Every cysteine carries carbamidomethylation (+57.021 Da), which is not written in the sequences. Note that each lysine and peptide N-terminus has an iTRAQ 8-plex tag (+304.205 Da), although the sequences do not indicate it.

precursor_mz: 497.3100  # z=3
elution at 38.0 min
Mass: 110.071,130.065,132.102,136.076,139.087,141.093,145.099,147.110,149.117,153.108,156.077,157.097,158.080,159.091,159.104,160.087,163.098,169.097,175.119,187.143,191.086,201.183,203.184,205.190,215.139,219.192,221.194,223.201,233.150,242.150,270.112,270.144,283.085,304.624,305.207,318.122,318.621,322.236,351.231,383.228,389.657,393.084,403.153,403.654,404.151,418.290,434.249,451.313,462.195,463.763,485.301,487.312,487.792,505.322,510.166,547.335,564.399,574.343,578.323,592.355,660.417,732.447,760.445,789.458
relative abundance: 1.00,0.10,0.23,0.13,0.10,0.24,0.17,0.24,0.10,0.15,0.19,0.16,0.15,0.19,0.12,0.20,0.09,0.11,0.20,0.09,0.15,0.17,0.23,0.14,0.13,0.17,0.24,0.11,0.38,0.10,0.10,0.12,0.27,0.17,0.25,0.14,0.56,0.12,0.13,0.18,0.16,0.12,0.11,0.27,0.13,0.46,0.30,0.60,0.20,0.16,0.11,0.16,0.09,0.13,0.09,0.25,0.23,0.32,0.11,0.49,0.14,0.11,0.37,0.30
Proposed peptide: EILEHLK (confidence 75%) / EILEHIK (confidence 25%)
Observed mass: 1488.908 Da
Peak labels for the first candidate:
451.313 y1
564.399 y2
351.231 y3++
434.249 b1
547.335 b2
660.417 b3
789.458 b4
463.763 b5++
110.071 imm. H
305.207 cleaved tag

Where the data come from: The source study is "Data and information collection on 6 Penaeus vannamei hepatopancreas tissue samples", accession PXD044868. Source organism: Penaeus vannamei. The sample: material: hepatopancreas; treatment: white spot syndrome virus infection; time: 12 h post infection. Digestion: trypsin. The instrument was Q Exactive HF.